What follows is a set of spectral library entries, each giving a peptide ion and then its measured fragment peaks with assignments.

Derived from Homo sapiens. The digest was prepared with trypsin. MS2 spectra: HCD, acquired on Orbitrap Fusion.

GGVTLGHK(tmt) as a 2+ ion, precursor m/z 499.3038
pk 110.071 4 (immonium H)
pk 167.093 2 (int. GH-CO)
pk 169.097 2
pk 173.459 2
pk 183.113 2 (int. VT-H2O)
pk 186.124 2 (a3)
pk 187.144 7 (int. TL-CO)
pk 195.088 3 (int. GH)
pk 201.124 5 (int. VT)
pk 214.119 14 (b3)
pk 215.139 3 (int. TL)
pk 230.170 10 (whole tag)
pk 240.134 1 (int. GVT-H2O)
pk 243.145 1
pk 257.171 21
pk 258.145 2 (int. GVT)
pk 268.163 2
pk 269.161 2
pk 270.145 2
pk 271.139 2
pk 272.160 1 (int. TLG)
pk 282.181 4
pk 285.682 26
pk 287.171 3 (a4)
pk 297.156 21 (b4-H2O)
pk 308.172 1 (int. LGH)
pk 311.171 3
pk 315.166 24 (b4)
pk 329.182 2
pk 330.270 1
pk 342.224 16 (y4(2+))
pk 353.217 1
pk 354.177 1
pk 365.218 4
pk 368.193 2
pk 372.188 2
pk 375.273 1
pk 376.276 42 (y1)
pk 381.225 1
pk 382.245 4
pk 383.227 3
pk 383.742 3 (y5-H2O(2+))
pk 392.748 23 (y5(2+))
pk 400.255 4 (a5)
pk 410.240 5 (b5-H2O)
pk 413.229 1
pk 428.251 2 (b5)
pk 433.277 1 (y6-H2O(2+))
pk 442.282 2 (y6(2+))
pk 457.277 2 (a6)
pk 467.261 2 (b6-H2O)
pk 470.793 2 (y7(2+))
pk 485.272 1 (b6)
pk 490.298 6 (precursor-H2O(2+))
pk 512.332 1
pk 513.335 36 (y2)
pk 535.319 2
pk 552.346 1 (y3-H2O)
pk 569.354 3
pk 570.356 100 (y3)
pk 594.337 4 (a7)
pk 604.321 1 (b7-H2O)
pk 622.331 3 (b7)
pk 640.343 1
pk 683.441 28 (y4)
pk 784.489 15 (y5)
pk 839.474 1
pk 840.476 3
pk 843.482 1
Match confidence: 0.99

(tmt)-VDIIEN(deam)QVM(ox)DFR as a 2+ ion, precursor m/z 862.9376
pk 136.076 6
pk 149.531 4
pk 149.538 6
pk 149.544 8
pk 149.551 14
pk 149.557 5
pk 149.564 4
pk 149.571 3
pk 173.454 5
pk 173.463 4
pk 175.119 7 (y1)
pk 183.149 4
pk 230.170 30 (whole tag)
pk 248.180 6
pk 301.243 7 (a1)
pk 305.161 3 (y2-NH3)
pk 306.168 4
pk 322.187 44 (y2)
pk 329.239 10 (b1)
pk 376.275 20
pk 444.266 27 (b2)
pk 475.343 6
pk 529.355 3 (a3)
pk 539.340 5 (b3-H2O)
pk 557.350 11 (b3)
pk 564.856 2
pk 576.392 10
pk 633.050 2
pk 633.719 3
pk 656.732 5
pk 657.064 8
pk 657.400 4
pk 668.380 5
pk 670.434 12 (b4)
pk 671.321 6
pk 686.406 4
pk 689.752 7
pk 690.088 8
pk 690.418 6
pk 699.865 3
pk 722.778 5
pk 723.110 7
pk 723.444 6
pk 730.363 3
pk 739.456 4
pk 746.790 4
pk 747.123 3
pk 747.380 27 (y6-CH4SO)
pk 747.455 2
pk 784.405 4
pk 796.481 7
pk 799.479 13 (b5)
pk 811.378 8 (y6)
pk 816.400 3
pk 817.487 6
pk 821.938 3
pk 822.437 4
pk 830.428 9
pk 830.941 100 (precursor-CH4SO(2+))
pk 840.942 6
pk 853.933 8 (precursor-H2O(2+))
pk 854.445 5
pk 855.433 3
pk 865.027 4
pk 865.526 5
pk 872.475 3
pk 897.524 6
pk 914.503 33 (b6)
pk 926.404 3 (y7)
pk 971.099 2
pk 984.593 6
pk 991.439 4
pk 998.571 6
pk 1026.525 4
pk 1034.124 4
pk 1034.628 8
pk 1042.562 9 (b7)
pk 1083.657 6
pk 1084.158 9
pk 1104.535 5 (y9-CH4SO)
pk 1113.633 9 (a8)
pk 1119.176 5
pk 1141.632 4 (b8)
pk 1146.561 6
pk 1208.719 5
pk 1217.614 8 (y10-CH4SO)
pk 1257.584 3
pk 1281.617 3 (y10)
pk 1332.644 6 (y11-CH4SO)
pk 1339.694 16 (b10-CH4SO)
pk 1397.646 3
pk 1403.697 4 (b10)
pk 1502.750 4
pk 1503.751 7
pk 1504.748 8
pk 1505.759 8
pk 1565.857 3
pk 1566.820 2
pk 1567.774 3
pk 1568.781 4
Match confidence: 0.99

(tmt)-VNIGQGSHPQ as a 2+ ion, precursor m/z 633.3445
pk 110.071 39 (immonium H)
pk 147.076 19 (y1)
pk 149.506 3
pk 149.512 4
pk 149.518 3
pk 149.524 4
pk 149.530 8
pk 149.537 13
pk 149.543 12
pk 149.550 31
pk 149.557 11
pk 149.563 9
pk 149.569 6
pk 149.575 4
pk 149.582 3
pk 149.594 3
pk 173.458 21
pk 175.119 17
pk 227.103 5 (y2-NH3)
pk 230.170 31 (whole tag)
pk 244.114 3
pk 244.129 100 (y2)
pk 248.180 13
pk 290.145 4
pk 301.244 4 (a1)
pk 307.197 4
pk 329.238 8 (b1)
pk 363.178 4 (y3-H2O)
pk 376.275 7
pk 420.091 3
pk 431.207 9
pk 443.283 10 (b2)
pk 472.270 3
pk 480.125 4
pk 488.781 4
pk 497.785 15
pk 498.244 3
pk 502.777 6 (b8-H2O(2+))
pk 506.830 3
pk 511.782 9 (b8(2+))
pk 515.328 6
pk 528.372 5 (a3)
pk 556.367 12 (b3)
pk 569.317 4
pk 579.874 5
pk 592.870 5
pk 600.988 3
pk 601.320 3
pk 601.378 8
pk 611.867 6
pk 612.007 3
pk 612.358 20
pk 613.386 6 (b4)
pk 624.334 3 (precursor-H2O(2+))
pk 624.842 5
pk 625.345 12
pk 628.031 6
pk 628.365 8
pk 628.866 13
pk 644.371 11
pk 654.382 3
pk 654.888 4
pk 655.390 6
pk 678.353 4
pk 685.362 5
pk 693.388 20
pk 710.318 3 (y7)
pk 735.928 4
pk 741.447 12 (b5)
pk 749.928 7
pk 761.228 4
pk 771.920 4
pk 772.420 5
pk 798.470 11 (b6)
pk 806.473 8
pk 815.488 6
pk 835.967 6
pk 840.473 3
pk 857.503 10 (a7)
pk 863.475 7
pk 867.494 10 (b7-H2O)
pk 870.943 3
pk 871.494 9
pk 871.989 36
pk 875.422 4
pk 885.499 54 (b7)
pk 937.444 5 (y9)
pk 961.552 3
pk 977.549 4
pk 994.564 25 (a8)
pk 1004.541 7 (b8-H2O)
pk 1005.544 8 (b8-H2O isotope)
pk 1022.558 36 (b8)
pk 1033.467 3
pk 1069.594 3
pk 1099.597 3
pk 1108.562 3
pk 1109.561 6
pk 1110.542 5
pk 1111.562 7
Match confidence: 0.99